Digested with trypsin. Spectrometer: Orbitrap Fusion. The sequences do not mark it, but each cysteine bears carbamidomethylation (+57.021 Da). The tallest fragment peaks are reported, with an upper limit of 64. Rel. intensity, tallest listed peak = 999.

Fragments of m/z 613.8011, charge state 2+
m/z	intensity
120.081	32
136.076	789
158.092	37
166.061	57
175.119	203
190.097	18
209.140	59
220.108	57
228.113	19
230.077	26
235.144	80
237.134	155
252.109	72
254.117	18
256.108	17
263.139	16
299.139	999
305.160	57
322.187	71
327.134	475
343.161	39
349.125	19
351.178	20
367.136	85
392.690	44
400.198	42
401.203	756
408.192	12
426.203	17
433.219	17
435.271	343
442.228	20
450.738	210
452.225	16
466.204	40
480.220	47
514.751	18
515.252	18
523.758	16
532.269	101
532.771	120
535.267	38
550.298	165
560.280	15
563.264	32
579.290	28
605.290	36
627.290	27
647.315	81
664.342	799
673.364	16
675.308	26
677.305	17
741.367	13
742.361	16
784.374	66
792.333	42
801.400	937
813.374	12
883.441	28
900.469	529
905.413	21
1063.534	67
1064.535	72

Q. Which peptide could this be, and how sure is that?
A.
1. YYVHNDIFR, near certain, 99%

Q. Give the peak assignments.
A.
* 175.119 = y_1
* 322.187 = y_2
* 435.271 = y_3
* 550.298 = y_4
* 664.342 = y_5
* 801.400 = y_6
* 401.203 = y_6^2
* 900.469 = y_7
* 450.738 = y_7^2
* 1063.534 = y_8
* 532.269 = y_8^2
* 327.134 = b_2
* 426.203 = b_3
* 563.264 = b_4
* 677.305 = b_5
* 792.333 = b_6
* 905.413 = b_7
* 158.092 = y_1-17
* 305.160 = y_2-17
* 647.315 = y_5-17
* 784.374 = y_6-17
* 392.690 = y_6-17^2
* 883.441 = y_7-17
* 442.228 = y_7-17^2
* 523.758 = y_8-17^2
* 408.192 = b_3-18
* 299.139 = a_2
* 535.267 = a_4
* 605.290 = p-17^2
* 209.140 = internal-VH-28
* 230.077 = internal-ND
* 235.144 = internal-YV-28
* 237.134 = internal-VH
* 252.109 = internal-HN
* 263.139 = internal-YV
* 343.161 = internal-NDI
* 351.178 = internal-VHN
* 367.136 = internal-HND
* 400.198 = internal-YVH
* 466.204 = internal-VHND
* 480.220 = internal-HNDI
* 120.081 = imm. F
* 136.076 = imm. Y
* 532.771 = y_8^2+i
* 1064.535 = y_8+i

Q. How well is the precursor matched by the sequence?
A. Expected m/z 613.8013; deviation -0.3 ppm.

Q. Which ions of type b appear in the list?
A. b2, b3, b4, b5, b6 and b7.